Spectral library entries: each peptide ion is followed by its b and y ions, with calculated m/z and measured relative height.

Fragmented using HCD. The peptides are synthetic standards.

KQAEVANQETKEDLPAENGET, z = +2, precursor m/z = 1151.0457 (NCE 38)
120.066 9 y1
257.161 41 b2
328.198 32 b3
457.241 25 b4
549.215 10 y5
556.309 51 b5
627.346 43 b6
717.305 100 y7
736.355 18 b13(2+)
741.389 27 b7
830.389 10 y8
869.448 19 b8
998.485 37 b18(2+)
998.490 37 b9
1099.538 15 b10

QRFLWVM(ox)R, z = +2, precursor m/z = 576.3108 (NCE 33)
175.119 100 y1
285.167 24 b2
322.154 3 y2
366.203 6 b5(2+)
415.737 4 b6(2+)
421.223 9 y3
432.235 7 b3
545.319 24 b4
607.302 18 y4
720.386 7 y5
731.399 51 b5
830.467 50 b6
867.455 20 y6
977.503 10 b7

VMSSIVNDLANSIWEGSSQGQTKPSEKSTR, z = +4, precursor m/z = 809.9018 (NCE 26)
175.119 3 y1
231.116 19 b2
318.148 5 b3
405.180 3 b4
491.294 2 y4
517.285 1 y9(2+)
518.264 8 b5
569.615 1 y16(3+)
609.826 3 y11(2+)
617.333 4 b6
631.641 20 y17(3+)
669.336 2 y18(3+)
673.855 3 y12(2+)
698.347 3 y19(3+)
717.371 7 y13(2+)
731.376 2 b7
736.361 4 y20(3+)
760.040 2 y21(3+)
760.887 9 y14(2+)
789.398 57 y15(2+)
797.735 3 y22(3+)
804.421 14 y7
836.077 3 y23(3+)
846.403 6 b8
853.919 43 y16(2+)
874.091 10 y24(3+)
907.114 21 y25(3+)
932.516 2 y8
944.809 5 y26(3+)
946.958 100 y17(2+)
959.487 4 b9
973.820 4 y27(3+)
1002.830 22 y28(3+)
1003.500 33 y18(2+)
1030.524 3 b10
1047.016 6 y19(2+)
1104.038 12 y20(2+)
1139.557 14 y21(2+)
1144.567 2 b11
1196.099 2 y22(2+)
1231.599 5 b12
1253.612 3 y23(2+)
1310.634 5 y24(2+)
1344.683 2 b13

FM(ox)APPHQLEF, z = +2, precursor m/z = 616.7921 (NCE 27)
166.086 65 y1
295.111 91 b2
366.148 51 b3
413.189 16 b7(2+)
469.731 9 b8(2+)
469.740 9 y8(2+)
534.253 32 b9(2+)
673.330 10 y5
697.313 13 b6
770.383 19 y6
825.371 11 b7
867.436 97 y7
938.455 100 b8
938.473 100 y8
1067.498 20 b9

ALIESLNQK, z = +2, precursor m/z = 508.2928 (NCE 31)
147.113 5 y1
185.128 78 b2
275.171 7 y2
298.213 17 b3
359.690 1 y6(2+)
389.214 19 y3
416.232 23 y7(2+)
427.255 3 b4
472.774 2 y8(2+)
502.298 11 y4
514.287 2 b5
589.330 73 y5
718.373 100 y6
831.457 81 y7
944.541 2 y8

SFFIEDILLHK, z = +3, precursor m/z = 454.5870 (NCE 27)
147.113 7 y1
235.108 29 b2
284.172 11 y2
312.216 4 y5(2+)
382.176 7 b3
397.256 11 y3
434.250 8 y7(2+)
490.792 29 y8(2+)
510.340 15 y4
564.327 100 y9(2+)
623.424 8 y5
637.861 5 y10(2+)
738.451 15 y6
867.493 56 y7
980.578 6 y8

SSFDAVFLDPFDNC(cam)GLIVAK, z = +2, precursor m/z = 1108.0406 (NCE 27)
147.113 5 y1
175.071 2 b2
218.150 17 y2
317.218 18 y3
430.302 10 y4
437.167 18 b4
508.204 37 b5
600.408 5 y6
607.272 37 b6
617.318 5 y11(2+)
754.341 19 b7
760.439 5 y7
867.425 9 b8
874.482 13 y8
982.452 8 b9
989.508 7 y9
1136.577 2 y10
1233.630 100 y11
1348.657 62 y12
1461.741 29 y13
1608.809 43 y14
1707.877 6 y15

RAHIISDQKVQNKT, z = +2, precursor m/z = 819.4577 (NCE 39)
248.160 11 y2
362.203 10 y3
365.204 19 b3
397.219 9 b7(2+)
478.288 19 b4
525.296 8 b9(2+)
574.830 21 b10(2+)
591.373 26 b5
638.860 7 b11(2+)
678.405 8 b6
793.432 100 b7
921.490 42 b8
1049.585 29 b9
1148.653 14 b10

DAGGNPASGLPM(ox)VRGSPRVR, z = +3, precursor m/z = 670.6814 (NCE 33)
175.119 8 y1
187.071 14 b2
244.093 10 b3
274.187 1 y2
301.114 14 b4
415.157 12 b5
463.786 1 y8(2+)
512.210 2 b6
537.303 1 y9(2+)
583.247 1 b7
585.830 17 y10(2+)
642.372 4 y11(2+)
670.883 28 y12(2+)
671.395 43 y6
714.399 45 y13(2+)
749.917 30 y14(2+)
798.444 100 y15(2+)
855.465 5 y16(2+)
883.976 4 y17(2+)
912.487 5 y18(2+)

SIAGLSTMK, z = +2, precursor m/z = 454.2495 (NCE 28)
147.113 3 y1
201.123 27 b2
272.160 3 b3
278.153 4 y2
290.162 1 y5(2+)
329.182 1 b4
354.191 1 y7(2+)
379.201 4 y3
410.733 1 y8(2+)
442.266 1 b5
466.233 7 y4
579.317 4 y5
636.339 21 y6
707.376 100 y7
820.460 1 y8